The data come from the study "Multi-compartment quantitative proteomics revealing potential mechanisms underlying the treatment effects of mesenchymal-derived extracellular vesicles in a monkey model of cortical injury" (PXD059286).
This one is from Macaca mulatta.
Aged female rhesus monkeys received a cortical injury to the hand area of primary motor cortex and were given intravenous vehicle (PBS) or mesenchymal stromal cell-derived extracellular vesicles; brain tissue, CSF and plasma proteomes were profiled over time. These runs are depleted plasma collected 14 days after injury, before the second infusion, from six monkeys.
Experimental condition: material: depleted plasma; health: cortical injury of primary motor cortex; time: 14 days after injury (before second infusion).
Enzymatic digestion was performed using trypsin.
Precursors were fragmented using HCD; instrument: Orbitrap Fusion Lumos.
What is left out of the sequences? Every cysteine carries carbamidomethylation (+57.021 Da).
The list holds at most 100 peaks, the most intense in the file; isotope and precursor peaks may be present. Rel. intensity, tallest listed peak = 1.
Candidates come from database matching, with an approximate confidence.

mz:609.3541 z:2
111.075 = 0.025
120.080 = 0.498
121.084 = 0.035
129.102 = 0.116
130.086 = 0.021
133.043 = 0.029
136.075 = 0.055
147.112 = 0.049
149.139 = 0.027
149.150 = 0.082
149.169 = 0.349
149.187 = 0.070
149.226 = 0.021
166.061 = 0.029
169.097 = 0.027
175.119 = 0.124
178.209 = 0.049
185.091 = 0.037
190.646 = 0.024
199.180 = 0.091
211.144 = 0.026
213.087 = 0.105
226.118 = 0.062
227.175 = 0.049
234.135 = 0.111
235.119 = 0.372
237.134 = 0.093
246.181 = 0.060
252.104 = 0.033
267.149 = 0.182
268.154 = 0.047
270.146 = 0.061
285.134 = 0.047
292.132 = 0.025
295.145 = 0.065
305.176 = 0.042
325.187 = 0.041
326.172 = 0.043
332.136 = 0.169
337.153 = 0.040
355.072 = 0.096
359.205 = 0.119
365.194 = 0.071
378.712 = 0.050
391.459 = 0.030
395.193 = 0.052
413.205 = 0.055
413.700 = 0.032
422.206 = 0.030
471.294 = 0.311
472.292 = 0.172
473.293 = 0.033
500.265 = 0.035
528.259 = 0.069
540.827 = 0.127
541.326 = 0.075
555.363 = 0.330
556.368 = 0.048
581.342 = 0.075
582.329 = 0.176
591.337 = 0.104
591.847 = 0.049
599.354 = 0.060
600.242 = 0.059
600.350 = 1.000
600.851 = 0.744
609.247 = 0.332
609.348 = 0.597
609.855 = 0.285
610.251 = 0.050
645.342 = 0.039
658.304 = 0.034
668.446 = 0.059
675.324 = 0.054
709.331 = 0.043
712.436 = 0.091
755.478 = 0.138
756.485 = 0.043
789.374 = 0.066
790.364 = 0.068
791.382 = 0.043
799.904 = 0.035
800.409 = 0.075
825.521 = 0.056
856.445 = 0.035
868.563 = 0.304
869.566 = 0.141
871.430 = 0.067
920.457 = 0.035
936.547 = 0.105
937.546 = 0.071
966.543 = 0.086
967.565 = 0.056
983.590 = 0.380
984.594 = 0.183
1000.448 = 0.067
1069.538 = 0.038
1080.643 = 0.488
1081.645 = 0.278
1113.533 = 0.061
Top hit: HPDLSIPGLLR (very high, 99%)
Elemental formula: C55H92N16O15; Theoretical neutral mass: 1216.6928 Da; Precursor mass error: +0.7 ppm; Explained intensity: 46%; Cleavages seen: 7 of 10; Neutral mass: 1216.694 Da
Ion assignments: 600.350 is prec-H2O 2+, 600.851 is prec-H2O 2+ M+1, 1080.643 is y_10, 983.590 is y_9, 235.119 is b_2, 555.363 is y_5, 868.563 is y_8, 1081.645 is y_10 M+1, 984.594 is y_9 M+1, 332.136 is b_3-H2O, 869.566 is y_8 M+1, 755.478 is y_7, 540.827 is y_10 2+, 175.119 is y_1, 213.087 is int(PD), 199.180 is int(LL-CO), 541.326 is y_10 2+ M+1, 668.446 is y_6, 413.205 is int(PDLS), 227.175 is int(LL), 556.368 is y_5 M+1, 756.485 is y_7 M+1, 326.172 is int(PDL), 645.342 is b_6-H2O, 185.091 is int(PD-CO), 211.144 is int(IP)
Apparently also in the isolation window: TPALHFTSVDFHLPSR, charge 3, m/z 608.98; its peaks: 270.146 is b_3, 359.205 is y_3, 609.348 is y_5, 1069.538 is b_10